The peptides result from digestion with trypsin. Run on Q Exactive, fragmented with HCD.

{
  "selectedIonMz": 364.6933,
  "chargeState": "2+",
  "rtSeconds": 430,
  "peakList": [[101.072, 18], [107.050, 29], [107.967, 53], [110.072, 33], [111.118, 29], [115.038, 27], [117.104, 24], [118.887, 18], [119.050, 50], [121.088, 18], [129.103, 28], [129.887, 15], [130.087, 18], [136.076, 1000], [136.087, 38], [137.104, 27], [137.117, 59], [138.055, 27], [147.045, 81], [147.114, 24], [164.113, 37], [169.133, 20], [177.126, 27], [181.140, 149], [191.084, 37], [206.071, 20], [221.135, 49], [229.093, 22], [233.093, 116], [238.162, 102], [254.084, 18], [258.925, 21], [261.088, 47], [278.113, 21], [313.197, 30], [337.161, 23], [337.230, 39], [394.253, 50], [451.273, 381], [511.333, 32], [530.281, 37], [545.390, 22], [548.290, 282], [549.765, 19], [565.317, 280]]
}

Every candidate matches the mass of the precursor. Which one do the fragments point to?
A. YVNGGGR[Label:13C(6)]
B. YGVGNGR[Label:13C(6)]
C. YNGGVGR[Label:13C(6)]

(C)
The number of matched b and y ions is 3 for A, 3 for B and 7 for C.

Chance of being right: 0.99
Fragment ions:
y1 181.14
y2 238.16
y3 337.23
y4 394.25
y5 451.27
y6 565.32
b2 278.11
y1-NH3 164.11
y2-NH3 221.14
y6-NH3 548.29
b2-NH3 261.09
int NGG 229.09
imm Y 136.08